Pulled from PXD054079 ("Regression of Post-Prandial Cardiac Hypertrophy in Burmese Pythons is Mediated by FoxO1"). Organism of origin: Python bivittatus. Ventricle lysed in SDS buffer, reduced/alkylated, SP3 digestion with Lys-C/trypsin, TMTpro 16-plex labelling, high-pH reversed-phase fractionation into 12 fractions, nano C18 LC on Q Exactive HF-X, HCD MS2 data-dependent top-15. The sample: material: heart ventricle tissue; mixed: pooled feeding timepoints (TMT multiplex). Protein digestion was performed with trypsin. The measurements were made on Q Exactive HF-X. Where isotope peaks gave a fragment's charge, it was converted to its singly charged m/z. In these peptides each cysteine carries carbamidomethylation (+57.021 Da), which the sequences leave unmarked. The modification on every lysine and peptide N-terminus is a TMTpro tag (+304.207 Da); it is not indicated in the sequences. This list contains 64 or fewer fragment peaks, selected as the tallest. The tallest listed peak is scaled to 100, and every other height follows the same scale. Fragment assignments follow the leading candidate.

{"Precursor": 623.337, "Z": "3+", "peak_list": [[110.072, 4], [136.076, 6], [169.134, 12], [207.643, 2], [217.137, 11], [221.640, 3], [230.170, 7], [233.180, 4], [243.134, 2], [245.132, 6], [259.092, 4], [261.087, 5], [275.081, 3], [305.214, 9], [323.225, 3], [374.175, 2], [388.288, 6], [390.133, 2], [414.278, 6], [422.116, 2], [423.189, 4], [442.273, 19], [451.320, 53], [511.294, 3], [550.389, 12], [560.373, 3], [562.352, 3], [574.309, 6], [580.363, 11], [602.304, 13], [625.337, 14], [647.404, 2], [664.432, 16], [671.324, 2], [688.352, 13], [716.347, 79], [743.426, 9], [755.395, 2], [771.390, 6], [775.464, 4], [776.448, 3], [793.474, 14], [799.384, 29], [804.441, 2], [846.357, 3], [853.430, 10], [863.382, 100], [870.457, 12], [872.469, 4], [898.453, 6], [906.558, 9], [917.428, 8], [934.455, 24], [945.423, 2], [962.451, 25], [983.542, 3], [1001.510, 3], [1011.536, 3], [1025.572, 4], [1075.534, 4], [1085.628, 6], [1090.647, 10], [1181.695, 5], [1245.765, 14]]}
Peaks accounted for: 110.072 immonium H, 221.640 b1^2, 243.134 internal LE, 275.081 internal CN, 305.214 tag ion, 414.278 a1, 422.116 internal CNM(ox), 423.189 b4-H2O^2, 442.273 b1, 451.320 y1, 550.389 y2, 574.309 a2, 602.304 b2, 625.337 y8-NH3^2, 647.404 y3-NH3, 664.432 y3, 688.352 a3, 716.347 b3, 775.464 y4-H2O, 776.448 y4-NH3, 793.474 y4, 799.384 b4-CH4SO, 846.357 b4-NH3, 863.382 b4, 898.453 b5-CH4SO, 906.558 y5, 934.455 a5, 945.423 b5-NH3, 962.451 b5, 1011.536 b6-CH4SO, 1075.534 b6
First choice: HCNM(ox)VLENVK (high, 99%)
PTMs: oxidation on M4 | Elemental formula: C67[13C]14H136N18[15N]4O23S2 | Matched intensity: 72% | Backbone bonds with an ion: 9 of 9 | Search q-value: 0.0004 | Protein: Small nuclear ribonucleoprotein Sm D2 (SNRPD2, A0A9F2R899) | Residues: 62-71 | Taxon: Python bivittatus | Observed mass: 1866.989 Da